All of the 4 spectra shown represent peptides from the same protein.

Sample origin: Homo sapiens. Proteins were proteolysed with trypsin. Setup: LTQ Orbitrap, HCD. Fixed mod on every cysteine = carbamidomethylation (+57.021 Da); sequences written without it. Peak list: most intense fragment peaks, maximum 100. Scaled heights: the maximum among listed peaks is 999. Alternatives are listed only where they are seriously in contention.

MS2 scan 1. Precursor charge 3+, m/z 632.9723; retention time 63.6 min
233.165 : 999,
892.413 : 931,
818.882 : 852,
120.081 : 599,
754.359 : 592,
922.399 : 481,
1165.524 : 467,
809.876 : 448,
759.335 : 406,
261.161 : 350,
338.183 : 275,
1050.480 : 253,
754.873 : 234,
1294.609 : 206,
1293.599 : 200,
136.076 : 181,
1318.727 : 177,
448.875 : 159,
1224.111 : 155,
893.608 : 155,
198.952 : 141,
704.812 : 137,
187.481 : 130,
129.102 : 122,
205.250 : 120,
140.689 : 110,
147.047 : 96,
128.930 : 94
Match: IFETLQDKYYEEYR (firm, 99%)
Assignments: 338.183 y2, 759.335 y5, 922.399 y6, 1050.480 y7, 1165.524 y8, 754.359 y11²⁺, 818.882 y12²⁺, 892.413 y13²⁺, 261.161 b2, 809.876 y12-H2O²⁺, 233.165 a2, 120.081 immonium F, 136.076 immonium Y

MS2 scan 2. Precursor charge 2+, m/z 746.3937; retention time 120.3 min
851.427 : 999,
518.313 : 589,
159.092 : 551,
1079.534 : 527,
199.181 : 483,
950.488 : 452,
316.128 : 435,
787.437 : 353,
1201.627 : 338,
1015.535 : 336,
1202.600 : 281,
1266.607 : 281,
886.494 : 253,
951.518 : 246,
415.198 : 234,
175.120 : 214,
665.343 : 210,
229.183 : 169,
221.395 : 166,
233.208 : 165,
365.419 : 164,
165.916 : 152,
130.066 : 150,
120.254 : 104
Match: LIWEVWM[+15.9949]PFVR (firm, 99%)
Assignments: 175.120 y1, 518.313 y4, 665.343 y5, 851.427 y6, 950.488 y7, 1079.534 y8, 886.494 y7-CH4SO, 1015.535 y8-CH4SO, 199.181 a2, 316.128 int(WE), 415.198 int(WEV), 159.092 immonium W

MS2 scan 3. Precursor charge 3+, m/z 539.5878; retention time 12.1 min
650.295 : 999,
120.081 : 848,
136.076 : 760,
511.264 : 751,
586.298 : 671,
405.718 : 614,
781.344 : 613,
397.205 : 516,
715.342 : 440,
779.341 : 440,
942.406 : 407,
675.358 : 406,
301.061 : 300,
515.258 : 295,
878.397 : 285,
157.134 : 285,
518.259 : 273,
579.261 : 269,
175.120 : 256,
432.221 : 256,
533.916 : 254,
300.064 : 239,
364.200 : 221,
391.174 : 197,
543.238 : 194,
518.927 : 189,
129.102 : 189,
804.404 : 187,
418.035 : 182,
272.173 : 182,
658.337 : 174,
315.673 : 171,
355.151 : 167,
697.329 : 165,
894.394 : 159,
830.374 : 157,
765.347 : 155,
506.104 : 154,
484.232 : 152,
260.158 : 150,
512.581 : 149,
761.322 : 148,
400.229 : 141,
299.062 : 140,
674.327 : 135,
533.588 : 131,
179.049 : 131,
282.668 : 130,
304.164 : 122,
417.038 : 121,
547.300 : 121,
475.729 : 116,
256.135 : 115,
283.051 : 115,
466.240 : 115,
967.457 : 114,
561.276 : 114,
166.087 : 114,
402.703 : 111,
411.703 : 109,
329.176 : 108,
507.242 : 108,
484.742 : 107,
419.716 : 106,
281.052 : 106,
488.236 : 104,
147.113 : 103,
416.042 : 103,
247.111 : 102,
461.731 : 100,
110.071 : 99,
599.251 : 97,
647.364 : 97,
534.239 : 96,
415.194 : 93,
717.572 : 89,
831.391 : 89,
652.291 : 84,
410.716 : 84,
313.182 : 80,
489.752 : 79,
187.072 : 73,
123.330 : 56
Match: RKDFQYEAM[+15.9949]QER (firm, 99%)
Assignments: 175.120 y1, 304.164 y2, 432.221 y3, 579.261 y4, 650.295 y5, 779.341 y6, 942.406 y7, 400.229 b3, 547.300 b4, 675.358 b5, 419.716 b6²⁺, 967.457 b7, 484.232 b7²⁺, 415.194 y3-NH3, 515.258 y4-CH4SO, 586.298 y5-CH4SO, 715.342 y6-CH4SO, 761.322 y6-H2O, 658.337 b5-NH3, 329.176 b5-H2O²⁺, 410.716 b6-H2O²⁺, 475.729 b7-NH3²⁺, 647.364 a5, 518.259 precursor-CH4SO³⁺, 533.588 precursor-H2O³⁺, 533.916 precursor-NH3³⁺, 120.081 immonium F, 136.076 immonium Y

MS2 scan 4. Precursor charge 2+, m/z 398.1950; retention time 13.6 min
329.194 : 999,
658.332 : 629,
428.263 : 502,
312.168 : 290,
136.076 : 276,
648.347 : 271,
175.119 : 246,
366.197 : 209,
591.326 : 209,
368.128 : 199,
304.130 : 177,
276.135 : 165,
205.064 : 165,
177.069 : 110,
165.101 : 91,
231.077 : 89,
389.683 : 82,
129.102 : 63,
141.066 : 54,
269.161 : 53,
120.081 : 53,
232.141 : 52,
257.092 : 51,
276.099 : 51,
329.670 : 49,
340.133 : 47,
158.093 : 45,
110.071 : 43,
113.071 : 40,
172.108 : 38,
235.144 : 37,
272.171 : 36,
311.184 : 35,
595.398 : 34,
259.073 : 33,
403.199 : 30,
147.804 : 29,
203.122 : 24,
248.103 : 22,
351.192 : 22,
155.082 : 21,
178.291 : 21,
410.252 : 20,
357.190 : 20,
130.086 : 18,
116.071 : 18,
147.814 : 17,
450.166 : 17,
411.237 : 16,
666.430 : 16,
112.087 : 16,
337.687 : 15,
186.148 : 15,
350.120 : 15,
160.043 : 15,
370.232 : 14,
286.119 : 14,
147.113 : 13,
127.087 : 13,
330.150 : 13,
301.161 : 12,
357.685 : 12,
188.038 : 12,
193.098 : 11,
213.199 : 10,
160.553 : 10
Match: M[+15.9949]GYVPGR (firm, 99%)
Assignments: 175.119 y1, 232.141 y2, 329.194 y3, 428.263 y4, 591.326 y5, 648.347 y6, 205.064 b2, 368.128 b3, 158.093 y1-NH3, 311.184 y3-H2O, 312.168 y3-NH3, 410.252 y4-H2O, 411.237 y4-NH3, 141.066 b2-CH4SO, 304.130 b3-CH4SO, 350.120 b3-H2O, 403.199 b4-CH4SO, 177.069 a2, 340.133 a3, 366.197 precursor-CH4SO²⁺, 389.683 precursor-NH3²⁺, 127.087 int(PG-CO), 155.082 int(PG), 112.087 immonium R-NH3, 136.076 immonium Y

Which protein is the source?
Tuftelin-interacting protein 11 (TFIP11, Q9UBB9).

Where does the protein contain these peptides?
MGYVPGR (160-166), IFETLQDKYYEEYR (403-416), LIWEVWMPFVR (480-490), RKDFQYEAMQER (740-751).

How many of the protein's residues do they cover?
The peptides include 44 of the 837 residues of the protein (5%).